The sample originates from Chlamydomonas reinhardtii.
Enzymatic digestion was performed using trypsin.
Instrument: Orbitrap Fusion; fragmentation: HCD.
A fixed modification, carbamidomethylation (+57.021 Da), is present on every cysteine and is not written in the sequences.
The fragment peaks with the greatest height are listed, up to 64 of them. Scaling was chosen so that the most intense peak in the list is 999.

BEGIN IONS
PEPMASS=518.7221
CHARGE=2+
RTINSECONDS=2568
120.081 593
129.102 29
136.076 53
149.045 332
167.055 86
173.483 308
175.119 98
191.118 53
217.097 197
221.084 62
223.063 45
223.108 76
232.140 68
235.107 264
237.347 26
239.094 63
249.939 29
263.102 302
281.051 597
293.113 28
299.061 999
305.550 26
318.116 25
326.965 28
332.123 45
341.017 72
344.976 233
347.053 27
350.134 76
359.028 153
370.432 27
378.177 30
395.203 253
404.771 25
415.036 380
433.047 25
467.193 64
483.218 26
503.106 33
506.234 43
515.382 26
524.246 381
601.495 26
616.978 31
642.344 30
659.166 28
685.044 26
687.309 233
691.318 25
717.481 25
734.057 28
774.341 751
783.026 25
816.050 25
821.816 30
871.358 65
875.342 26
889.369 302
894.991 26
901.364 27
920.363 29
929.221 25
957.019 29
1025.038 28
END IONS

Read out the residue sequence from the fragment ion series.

The 2+ precursor ion, m/z 518.7221, has neutral mass 1035.430 Da.

y series | from C-terminus | start H2O + H+ (19.018):
y1 175.119: +156.101 = R
y2 232.140: +57.021 = G
y3 395.203: +163.063 = Y
y4 524.246: +129.043 = E
y5 687.309: +163.063 = Y
y6 774.341: +87.032 = S
y7 889.369: +115.028 = D
Mass difference, last y ion to MH+: 147.07 = F

b ladder, read from the N-terminal end, beginning with a proton (1.007):
b2 263.102: +262.095 = possibly D + F, or M + M (order not shown)
b3 350.134: +87.032 = S

With a calculated mass of 1035.430 Da, FDSYEYGR is the matched peptide.

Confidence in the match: firm
Peak identities: 120.081 (imm(F)), 136.076 (imm(Y)), 175.119 (y1), 232.140 (y2), 235.107 (a2), 263.102 (b2), 293.113 (int(YE)), 332.123 (b3-18), 350.134 (b3), 378.177 (y3-17), 395.203 (y3), 506.234 (y4-18), 524.246 (y4), 687.309 (y5), 774.341 (y6), 871.358 (y7-18), 889.369 (y7)